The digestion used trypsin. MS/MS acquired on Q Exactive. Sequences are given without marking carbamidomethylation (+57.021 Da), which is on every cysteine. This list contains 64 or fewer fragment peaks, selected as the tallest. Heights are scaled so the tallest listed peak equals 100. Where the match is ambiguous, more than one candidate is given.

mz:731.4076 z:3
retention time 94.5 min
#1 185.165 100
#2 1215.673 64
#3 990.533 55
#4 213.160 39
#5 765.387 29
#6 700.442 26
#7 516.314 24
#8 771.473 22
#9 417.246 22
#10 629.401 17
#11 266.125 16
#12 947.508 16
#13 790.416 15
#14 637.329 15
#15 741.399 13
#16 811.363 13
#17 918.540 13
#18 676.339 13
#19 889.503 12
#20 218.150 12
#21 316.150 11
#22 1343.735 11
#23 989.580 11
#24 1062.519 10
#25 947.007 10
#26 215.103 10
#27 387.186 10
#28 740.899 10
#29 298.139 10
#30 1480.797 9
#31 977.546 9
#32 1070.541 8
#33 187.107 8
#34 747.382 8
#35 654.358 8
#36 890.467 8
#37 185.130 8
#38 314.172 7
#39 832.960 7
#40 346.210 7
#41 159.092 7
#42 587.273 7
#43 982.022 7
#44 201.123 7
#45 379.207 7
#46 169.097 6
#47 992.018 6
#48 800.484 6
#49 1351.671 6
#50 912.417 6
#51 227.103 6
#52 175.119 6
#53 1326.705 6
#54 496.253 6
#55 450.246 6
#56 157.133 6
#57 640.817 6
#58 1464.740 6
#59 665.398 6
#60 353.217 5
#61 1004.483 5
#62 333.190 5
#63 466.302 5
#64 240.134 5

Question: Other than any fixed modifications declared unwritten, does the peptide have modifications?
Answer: No.

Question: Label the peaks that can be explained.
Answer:
218.150	y2
346.210	y3
417.246	y4
516.314	y5
629.401	y6
700.442	y7
771.473	y8
918.540	y9
989.580	y10
1215.673	y12
1343.735	y13
1480.797	y14
740.899	y14^2+
832.960	y16^2+
889.503	y17^2+
947.007	y18^2+
990.533	y19^2+
213.160	b2
977.546	b9
201.123	y2-NH3
1326.705	y13-NH3
982.022	y19-NH3^2+
185.165	a2
157.133	int. LA-CO
185.130	int. LA
227.103	int. PE
266.125	int. HQ
298.139	int. PEA
316.150	int. LSD
379.207	int. IHQ
387.186	int. SDLA
450.246	int. AIHQ
741.399	y14^2+ isotope
947.508	y18^2+ isotope

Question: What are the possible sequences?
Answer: VLSDLAIHQPEAFAAIVAQAK
Confidence: 99%

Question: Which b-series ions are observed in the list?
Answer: b2 and b9.